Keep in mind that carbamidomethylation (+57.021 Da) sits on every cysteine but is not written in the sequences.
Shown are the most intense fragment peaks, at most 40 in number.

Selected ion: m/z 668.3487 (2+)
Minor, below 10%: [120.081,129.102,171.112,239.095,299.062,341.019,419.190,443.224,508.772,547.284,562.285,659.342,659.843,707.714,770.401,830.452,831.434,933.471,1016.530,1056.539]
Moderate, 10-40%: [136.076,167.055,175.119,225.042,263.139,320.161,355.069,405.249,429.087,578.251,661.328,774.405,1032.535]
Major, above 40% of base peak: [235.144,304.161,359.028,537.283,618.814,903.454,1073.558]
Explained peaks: 175.119 = y1 +R, 304.161 = y2 +E, 419.190 = y3 +D, 547.284 = y4 +K, 661.328 = y5 +N, 774.405 = y6 +L, 903.454 = y7 +E, 1016.530 = y8 +L, 508.772 = y8^2, 1073.558 = y9 +G, 537.283 = y9^2, 618.814 = y10^2 +Y, 263.139 = b2 +VY, 320.161 = b3 +G, 562.285 = b5 +LE, 1032.535 = b9, 443.224 = y7-18^2, 1056.539 = y9-17, 235.144 = a2, 659.342 = p-18^2, 171.112 = internal GL, 136.076 = immonium Y
Peptide matches: {"VYGLELNKDER": 0.99}
Modified residues: none
Mass error: -0.1 ppm
Explained intensity: 78%
Backbone bonds with an ion: 10 of 10
Organism: Homo sapiens
Neutral mass: 1334.683 Da

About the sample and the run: The material is from Homo sapiens. Acquired with HCD fragmentation.